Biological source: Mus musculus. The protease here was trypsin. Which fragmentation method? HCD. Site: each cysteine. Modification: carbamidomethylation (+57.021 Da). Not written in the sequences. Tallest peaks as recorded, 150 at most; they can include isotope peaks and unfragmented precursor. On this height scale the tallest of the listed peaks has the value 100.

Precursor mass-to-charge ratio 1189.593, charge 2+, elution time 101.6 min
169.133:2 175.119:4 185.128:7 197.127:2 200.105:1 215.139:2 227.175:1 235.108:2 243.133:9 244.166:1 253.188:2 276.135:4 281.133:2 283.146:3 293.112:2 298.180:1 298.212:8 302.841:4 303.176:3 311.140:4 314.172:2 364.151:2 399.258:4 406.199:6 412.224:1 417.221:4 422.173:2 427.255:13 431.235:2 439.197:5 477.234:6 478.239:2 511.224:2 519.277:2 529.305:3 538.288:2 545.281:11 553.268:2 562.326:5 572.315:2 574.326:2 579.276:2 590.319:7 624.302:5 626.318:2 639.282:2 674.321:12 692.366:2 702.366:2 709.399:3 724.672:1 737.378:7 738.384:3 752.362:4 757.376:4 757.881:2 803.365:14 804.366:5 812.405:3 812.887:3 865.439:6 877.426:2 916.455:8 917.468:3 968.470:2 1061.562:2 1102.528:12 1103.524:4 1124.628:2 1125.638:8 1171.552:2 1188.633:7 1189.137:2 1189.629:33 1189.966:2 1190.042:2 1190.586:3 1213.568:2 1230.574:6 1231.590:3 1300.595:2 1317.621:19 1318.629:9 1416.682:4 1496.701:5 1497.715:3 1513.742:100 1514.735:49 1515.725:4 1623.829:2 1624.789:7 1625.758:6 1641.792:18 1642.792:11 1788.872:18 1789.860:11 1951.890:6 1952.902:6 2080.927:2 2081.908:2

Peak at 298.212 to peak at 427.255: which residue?
The residue mass of glutamate (E) is 129.043, which matches the gap of 129.043.

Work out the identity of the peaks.
y1 175.119 | y2 303.176 | y3 417.221 | y4 545.281 | y5 674.321 | y6 803.365 | y7 916.455 | y8 1102.528 | y9 1230.574 | y10 1317.621 | y11 1416.682 | y12 1513.742 | y12^2 757.376 | y13 1641.792 | y14 1788.872 | b2 185.128 | b3 298.212 | b4 427.255 | b5 590.319 | b6 737.378 | b7 865.439 | b9 1061.562 | y9-NH3 1213.568 | y10-NH3 1300.595 | y12-NH3 1496.701 | y13-NH3 1624.789 | y13-H2O^2 812.405 | y13-NH3^2 812.887 | b5-H2O 572.315 | a4 399.258 | a5 562.326 | internal PV-CO 169.133 | internal PV 197.127 | internal LE-CO 215.139 | internal LL 227.175 | internal LE 243.133 | internal FQ 276.135 | internal YF-CO 283.146 | internal EY 293.112 | internal YF 311.140 | internal LEY 406.199 | internal YFQ 439.197 | internal LEYF 553.268 | b6+i 738.384 | y12^2+i 757.881 | y6+i 804.366 | y8+i 1103.524 | y10+i 1318.629 | y12-NH3+i 1497.715 | y12+i 1514.735 | y13+i 1642.792

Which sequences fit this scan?
#1 ALLEYFQPVSQWLEEQNQR, very high

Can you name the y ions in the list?
y1, y2, y3, y4, y5, y6, y7, y8, y9, y10, y11, y12, y13 and y14.

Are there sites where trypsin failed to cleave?
No, none.

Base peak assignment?
Ion y12 is the peak at m/z 1513.742: the last 12 residues (PVSQWLEEQNQR), charge 1+.